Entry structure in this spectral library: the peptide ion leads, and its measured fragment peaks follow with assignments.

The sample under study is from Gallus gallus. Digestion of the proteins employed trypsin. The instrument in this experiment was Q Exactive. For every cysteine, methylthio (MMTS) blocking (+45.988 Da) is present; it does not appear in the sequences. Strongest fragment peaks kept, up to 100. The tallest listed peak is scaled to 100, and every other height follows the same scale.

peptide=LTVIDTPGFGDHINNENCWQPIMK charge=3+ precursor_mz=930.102
110.072(7) = imm(H)
120.075(8)
130.073(12)
142.123(12)
147.110(15)
152.107(6)
159.092(10) = imm(W)
169.126(7)
173.123(16)
175.119(5)
183.140(21)
185.163(22)
187.143(28) = a2
197.129(56) = b2-H2O
199.146(6)
201.113(22)
207.113(9)
211.141(20)
213.149(11)
215.139(38) = b2
217.080(7) = int DT
227.156(5)
229.116(9) = int ID
235.107(7)
240.108(8)
251.170(7)
258.112(13)
260.172(10)
268.187(4)
275.174(4)
278.154(32) = y2
296.197(79) = b3-H2O
314.202(19) = b3
328.190(13)
330.164(6) = int IDT
342.176(9) = int INN
353.184(10)
355.195(4)
371.194(9)
391.239(4) = y3
399.279(7)
406.170(5)
413.203(7)
429.235(7) = int TVID
472.279(5)
474.191(8)
488.290(100) = y4
492.250(4)
502.273(14)
512.275(6)
519.249(8)
584.839(6)
611.254(8) = int PGFGDH
616.342(7) = y5
658.290(5)
673.348(18)
719.359(8)
724.341(9)
751.797(4)
786.432(20)
802.428(4) = y6
827.332(4)
829.823(14)
832.447(4)
836.872(5) = y13++
837.368(8) = y13++ M+1
899.513(12)
934.886(4)
940.414(7)
951.416(6) = y7
970.551(6)
996.424(6) = y16++
1024.938(10) = y17++
1045.567(14)
1047.540(11)
1053.484(4)
1064.959(22) = y18-NH3++
1073.468(92) = y18++
1114.986(8) = y19-H2O++
1123.989(32) = y19++
1160.609(9)
1168.653(62)
1172.498(18) = y20-H2O++
1181.507(33) = y20++
1194.498(6) = y9
1229.526(7) = y21-NH3++
1238.046(24) = y21++
1246.652(8)
1255.682(25)
1287.571(12) = y22++
1308.537(6) = y10
1342.716(41)
1422.602(16) = y11
1530.566(5)
1535.660(5) = y12
1560.567(4)
1641.600(4)
1658.636(16)
1672.702(7)
1874.687(6)
ID confidence: firm